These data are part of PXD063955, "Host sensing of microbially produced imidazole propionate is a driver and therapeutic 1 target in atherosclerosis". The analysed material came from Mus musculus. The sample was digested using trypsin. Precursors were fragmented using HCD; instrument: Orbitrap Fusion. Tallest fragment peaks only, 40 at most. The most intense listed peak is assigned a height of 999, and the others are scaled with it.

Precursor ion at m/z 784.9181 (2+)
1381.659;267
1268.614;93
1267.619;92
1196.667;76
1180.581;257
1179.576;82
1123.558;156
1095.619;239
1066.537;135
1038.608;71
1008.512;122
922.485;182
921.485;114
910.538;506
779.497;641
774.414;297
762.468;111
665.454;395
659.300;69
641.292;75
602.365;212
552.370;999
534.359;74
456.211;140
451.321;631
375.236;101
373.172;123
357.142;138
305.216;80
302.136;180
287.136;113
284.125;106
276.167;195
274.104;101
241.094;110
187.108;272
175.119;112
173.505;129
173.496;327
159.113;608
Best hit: VSDATGQMNLTK(+304.21)
Estimated confidence: 99%
Molecular formula: C59[13C]7H114N16[15N]2O23S | Monoisotopic mass: 1567.8200 Da | Matched intensity: 63% | Protein match: Macrophage-capping protein (Capg, P24452) | Location: 258-269 | Protein's organism: Mus musculus | Measured neutral mass: 1567.822 Da | Order not shown by the fragments: V1-S2, G6-Q7
Identified fragments:
m/z 159.113: a2
m/z 187.108: b2
m/z 274.104: internal SDA
m/z 284.125: b3-H2O
m/z 287.136: internal TGQ
m/z 302.136: b3
m/z 305.216: tag ion
m/z 373.172: b4
m/z 451.321: y1
m/z 456.211: b5-H2O
m/z 534.359: y2-H2O
m/z 552.370: y2
m/z 641.292: b7-H2O
m/z 659.300: b7
m/z 665.454: y3
m/z 762.468: y4-NH3
m/z 779.497: y4
m/z 910.538: y5
m/z 1095.619: y7
m/z 1196.667: y8